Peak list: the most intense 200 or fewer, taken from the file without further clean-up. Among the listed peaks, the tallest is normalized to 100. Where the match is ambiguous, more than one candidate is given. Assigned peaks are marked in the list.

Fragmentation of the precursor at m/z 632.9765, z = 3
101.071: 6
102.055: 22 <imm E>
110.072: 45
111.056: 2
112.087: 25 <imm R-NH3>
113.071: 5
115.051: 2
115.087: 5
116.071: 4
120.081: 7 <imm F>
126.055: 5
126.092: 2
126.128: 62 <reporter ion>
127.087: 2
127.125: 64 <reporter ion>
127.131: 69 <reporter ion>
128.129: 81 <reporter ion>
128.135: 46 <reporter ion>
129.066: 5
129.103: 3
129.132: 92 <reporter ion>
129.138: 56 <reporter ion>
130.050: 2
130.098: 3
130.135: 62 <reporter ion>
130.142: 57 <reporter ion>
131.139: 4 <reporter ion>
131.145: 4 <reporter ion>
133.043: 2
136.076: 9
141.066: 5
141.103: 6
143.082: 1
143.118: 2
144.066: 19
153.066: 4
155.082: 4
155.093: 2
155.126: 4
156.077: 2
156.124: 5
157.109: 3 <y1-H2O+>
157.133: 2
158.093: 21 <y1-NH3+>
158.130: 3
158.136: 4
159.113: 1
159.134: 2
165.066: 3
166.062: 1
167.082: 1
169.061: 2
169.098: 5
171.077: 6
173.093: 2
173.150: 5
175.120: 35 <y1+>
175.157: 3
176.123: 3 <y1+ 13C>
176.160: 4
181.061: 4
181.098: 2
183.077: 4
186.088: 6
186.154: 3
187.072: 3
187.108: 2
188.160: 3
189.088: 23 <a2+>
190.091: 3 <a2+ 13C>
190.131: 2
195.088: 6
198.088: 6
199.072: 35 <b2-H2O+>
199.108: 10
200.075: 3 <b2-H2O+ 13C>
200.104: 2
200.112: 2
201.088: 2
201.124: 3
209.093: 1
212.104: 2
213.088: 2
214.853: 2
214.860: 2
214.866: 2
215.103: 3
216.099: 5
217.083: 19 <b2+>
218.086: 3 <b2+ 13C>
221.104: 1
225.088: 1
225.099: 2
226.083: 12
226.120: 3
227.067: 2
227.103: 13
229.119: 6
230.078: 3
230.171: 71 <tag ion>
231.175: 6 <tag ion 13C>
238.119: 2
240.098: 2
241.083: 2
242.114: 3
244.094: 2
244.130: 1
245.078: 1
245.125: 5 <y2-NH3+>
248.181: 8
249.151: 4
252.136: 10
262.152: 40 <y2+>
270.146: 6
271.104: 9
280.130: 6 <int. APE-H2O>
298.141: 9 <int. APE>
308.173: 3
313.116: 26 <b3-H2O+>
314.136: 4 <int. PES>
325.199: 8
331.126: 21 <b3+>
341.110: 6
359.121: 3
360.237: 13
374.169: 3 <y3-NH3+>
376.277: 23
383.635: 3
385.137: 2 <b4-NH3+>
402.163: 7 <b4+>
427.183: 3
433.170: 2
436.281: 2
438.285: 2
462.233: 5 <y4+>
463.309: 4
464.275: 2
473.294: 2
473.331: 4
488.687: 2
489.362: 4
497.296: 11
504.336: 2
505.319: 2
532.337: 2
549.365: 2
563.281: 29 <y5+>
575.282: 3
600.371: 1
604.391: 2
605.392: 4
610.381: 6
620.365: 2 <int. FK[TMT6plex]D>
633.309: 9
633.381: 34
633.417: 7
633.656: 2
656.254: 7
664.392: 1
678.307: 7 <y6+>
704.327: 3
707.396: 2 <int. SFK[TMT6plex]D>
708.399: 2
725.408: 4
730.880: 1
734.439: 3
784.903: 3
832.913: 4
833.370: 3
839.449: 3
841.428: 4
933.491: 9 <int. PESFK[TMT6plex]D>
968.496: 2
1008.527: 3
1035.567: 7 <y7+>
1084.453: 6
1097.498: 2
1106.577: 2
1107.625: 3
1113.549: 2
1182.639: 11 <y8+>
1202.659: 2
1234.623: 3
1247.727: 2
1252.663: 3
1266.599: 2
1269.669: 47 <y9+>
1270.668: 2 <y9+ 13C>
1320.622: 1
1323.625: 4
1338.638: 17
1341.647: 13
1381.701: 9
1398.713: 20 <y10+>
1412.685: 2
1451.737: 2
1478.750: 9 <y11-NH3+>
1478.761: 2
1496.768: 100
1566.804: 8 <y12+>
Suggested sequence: DTNAPESFK[TMT6plex]DTAESR 0.99
PTMs: a TMT 6/10/11-plex tag on K9
Monoisotopic mass: 1895.9064 Da
Error: +0.7 ppm
Backbone bonds with an ion: 12 of 14
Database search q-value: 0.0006
Organism: Homo sapiens
Measured neutral mass: 1895.908 Da
Order taken from the database: D1-T2, A12-E13

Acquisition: Organism(s): Homo sapiens. Recorded for this sample: strain: iPSC line with NKX2-1 GFP and SFTPC tdTomato reporters; material: iPSC-derived alveolar epithelial type 2 cells; genotype: doxycycline-inducible KRAS G12D in AAVS1; extract: whole proteome; tmt mix: doxycycline vs vehicle. The digest was prepared with trypsin. Measured on Q Exactive HF-X. Fragment m/z values are singly charged equivalents where a charge could be assigned, and as recorded otherwise.